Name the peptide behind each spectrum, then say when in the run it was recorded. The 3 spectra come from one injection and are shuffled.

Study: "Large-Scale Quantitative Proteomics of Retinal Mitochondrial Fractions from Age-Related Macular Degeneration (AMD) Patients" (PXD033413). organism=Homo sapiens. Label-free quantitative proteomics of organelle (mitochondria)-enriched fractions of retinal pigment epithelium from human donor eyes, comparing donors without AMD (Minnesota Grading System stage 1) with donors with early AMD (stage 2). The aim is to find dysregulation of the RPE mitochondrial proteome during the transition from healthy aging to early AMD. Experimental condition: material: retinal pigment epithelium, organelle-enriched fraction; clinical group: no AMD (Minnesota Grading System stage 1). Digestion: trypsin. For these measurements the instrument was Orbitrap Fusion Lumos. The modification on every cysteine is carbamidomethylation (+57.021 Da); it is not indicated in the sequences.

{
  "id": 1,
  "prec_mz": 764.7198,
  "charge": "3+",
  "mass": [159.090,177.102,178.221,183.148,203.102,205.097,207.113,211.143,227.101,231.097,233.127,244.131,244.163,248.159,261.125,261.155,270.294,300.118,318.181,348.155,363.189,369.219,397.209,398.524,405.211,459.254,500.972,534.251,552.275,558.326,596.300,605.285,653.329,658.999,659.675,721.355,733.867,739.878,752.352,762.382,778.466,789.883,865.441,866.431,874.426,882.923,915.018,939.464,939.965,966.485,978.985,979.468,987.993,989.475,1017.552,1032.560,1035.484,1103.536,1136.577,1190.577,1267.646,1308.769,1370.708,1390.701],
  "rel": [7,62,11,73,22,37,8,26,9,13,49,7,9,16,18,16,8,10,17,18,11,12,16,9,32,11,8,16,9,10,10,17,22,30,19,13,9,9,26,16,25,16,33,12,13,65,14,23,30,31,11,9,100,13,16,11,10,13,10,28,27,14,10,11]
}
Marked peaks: {"261.155": "y2+ +NK", "405.211": "y4+ +SG", "534.251": "y5+ +E", "605.285": "y6+ +A", "752.352": "y7+ +F", "865.441": "y8+ +L", "966.485": "y9+ +T", "1103.536": "y10+ +H", "552.275": "y10++", "1190.577": "y11+ +S", "1390.701": "y13+ +SL", "789.883": "y15++ +TS", "882.923": "y17++ +GE", "939.464": "y18++ +L", "658.999": "y19+++ +P", "205.097": "b2+ +GF", "318.181": "b3+ +I", "987.993": "b19++", "244.131": "y2-NH3+", "979.468": "y19-NH3++", "978.985": "b19-H2O++", "177.102": "a2+", "183.148": "int IP-CO", "203.102": "int ET-CO", "211.143": "int IP", "231.097": "int ET", "348.155": "int FAE", "397.209": "int PLGE", "939.965": "y18++ 13C"}
Peptide: GFIPLGETSSLSHTLFAESGNK
Reliability: confident, 99%
Elution time: 115.9 minutes

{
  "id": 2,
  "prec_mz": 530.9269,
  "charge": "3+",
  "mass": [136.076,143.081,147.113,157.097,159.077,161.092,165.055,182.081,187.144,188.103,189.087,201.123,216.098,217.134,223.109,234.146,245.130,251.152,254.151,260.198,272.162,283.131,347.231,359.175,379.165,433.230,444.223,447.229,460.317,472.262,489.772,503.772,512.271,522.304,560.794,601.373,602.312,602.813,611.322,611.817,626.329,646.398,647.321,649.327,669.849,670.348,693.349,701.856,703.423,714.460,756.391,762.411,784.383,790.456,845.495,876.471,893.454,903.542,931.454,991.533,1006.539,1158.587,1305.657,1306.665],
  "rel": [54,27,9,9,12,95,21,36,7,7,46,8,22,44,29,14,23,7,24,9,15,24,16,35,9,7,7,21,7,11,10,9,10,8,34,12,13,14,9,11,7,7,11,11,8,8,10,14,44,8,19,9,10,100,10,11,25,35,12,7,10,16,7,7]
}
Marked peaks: {"182.081": "y1+ +Y", "283.131": "y2+ +T", "647.321": "y5+ +HIN", "784.383": "y6+ +H", "931.454": "y7+ +F", "1158.587": "y9+ +NL", "1305.657": "y10+ +F", "701.856": "y11++ +P", "189.087": "b2+ +TS", "379.165": "y3-H2O+", "693.349": "y11-NH3++", "161.092": "a2+", "359.175": "int PFN", "472.262": "int PFNL", "756.391": "int PFNLFH", "136.076": "immonium Y", "1306.665": "y10+ 13C"}
Peptide: TSPFNLFHHINTY
Reliability: confident, 99%
Elution time: 87.2 minutes

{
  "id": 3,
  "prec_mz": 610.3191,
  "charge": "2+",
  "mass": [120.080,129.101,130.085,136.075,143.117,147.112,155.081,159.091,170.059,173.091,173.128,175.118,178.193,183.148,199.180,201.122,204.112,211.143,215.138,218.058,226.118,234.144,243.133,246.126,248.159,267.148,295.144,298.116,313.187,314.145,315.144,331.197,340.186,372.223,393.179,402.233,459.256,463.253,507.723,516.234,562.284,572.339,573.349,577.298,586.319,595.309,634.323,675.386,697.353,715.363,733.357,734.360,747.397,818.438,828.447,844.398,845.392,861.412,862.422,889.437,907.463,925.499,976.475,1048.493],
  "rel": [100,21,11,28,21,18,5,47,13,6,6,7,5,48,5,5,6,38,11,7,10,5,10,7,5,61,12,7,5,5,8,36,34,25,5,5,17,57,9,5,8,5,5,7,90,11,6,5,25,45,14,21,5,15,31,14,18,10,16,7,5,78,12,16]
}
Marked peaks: {"147.112": "y1+ +K", "234.144": "y2+ +S", "331.197": "y3+ +P", "402.233": "y4+ +A", "586.319": "y6+ +PS", "715.363": "y7+ +E", "828.447": "y8+ +L", "925.499": "y9+ +P", "463.253": "y9++", "295.144": "b2+ +FF", "634.323": "b5+ +PLE", "889.437": "b8+ +PSA", "129.101": "y1-H2O+", "130.085": "y1-NH3+", "313.187": "y3-H2O+", "697.353": "y7-H2O+", "267.148": "a2+", "183.148": "int PL-CO", "211.143": "int PL", "215.138": "int LE-CO", "243.133": "int LE", "340.186": "int PLE", "595.309": "int PLEPSA", "120.080": "immonium F"}
Peptide: FFPLEPSAPSK
Reliability: confident, 99%
Elution time: 76.0 minutes